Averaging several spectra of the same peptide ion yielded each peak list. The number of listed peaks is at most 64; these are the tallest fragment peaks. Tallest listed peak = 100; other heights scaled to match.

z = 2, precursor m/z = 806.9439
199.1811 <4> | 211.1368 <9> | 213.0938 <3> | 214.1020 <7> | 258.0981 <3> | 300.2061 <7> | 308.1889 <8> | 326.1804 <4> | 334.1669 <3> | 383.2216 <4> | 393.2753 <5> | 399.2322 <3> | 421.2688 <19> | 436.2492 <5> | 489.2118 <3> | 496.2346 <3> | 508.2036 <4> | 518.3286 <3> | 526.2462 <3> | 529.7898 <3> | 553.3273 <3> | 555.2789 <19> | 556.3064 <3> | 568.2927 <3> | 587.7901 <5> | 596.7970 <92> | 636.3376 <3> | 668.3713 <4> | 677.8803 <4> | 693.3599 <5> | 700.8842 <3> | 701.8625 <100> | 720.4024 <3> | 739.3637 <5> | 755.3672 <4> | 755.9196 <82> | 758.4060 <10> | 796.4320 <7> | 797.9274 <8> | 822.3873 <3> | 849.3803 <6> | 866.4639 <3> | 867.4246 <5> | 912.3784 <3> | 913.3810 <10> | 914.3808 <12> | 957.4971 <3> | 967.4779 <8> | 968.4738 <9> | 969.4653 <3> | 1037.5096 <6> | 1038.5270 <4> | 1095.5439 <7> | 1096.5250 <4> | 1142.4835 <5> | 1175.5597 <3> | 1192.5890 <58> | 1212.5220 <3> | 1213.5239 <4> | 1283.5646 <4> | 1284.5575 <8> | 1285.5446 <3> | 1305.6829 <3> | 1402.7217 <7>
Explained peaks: y2 = 213.09 | y3 = 326.18 | y5 = 555.28 | y6 = 668.37 | y7 = 796.43 | y9 = 967.48 | y10 = 1038.53 | y11 = 1095.54 | y12 = 1192.59 | y12^2+ = 596.80 | y13 = 1305.68 | y14 = 1402.72 | y14^2+ = 701.86 | y15^2+ = 758.41 | b2 = 211.14 | b3 = 308.19 | b4 = 421.27 | b5 = 518.33 | y12-17 = 1175.56 | y12-18^2+ = 587.79 | y14-17^2+ = 693.36 | a4 = 393.28 | p-18^2+ = 797.93 | internal PIPGA = 436.25 | y9 isotope = 968.47 | y9 2nd isotope = 969.47
Potential peptides:
#1 PIPIPGAGNQITQLGH, firm, 99%
Mods: none; Calculated mass: 1611.8733 Da; Backbone bonds with an ion: 12 of 15; Residues whose order the peaks leave open: G8-N9, T12-Q13, G15-H16

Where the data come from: Origin (species): Zea mays. How were the ions fragmented? By CID.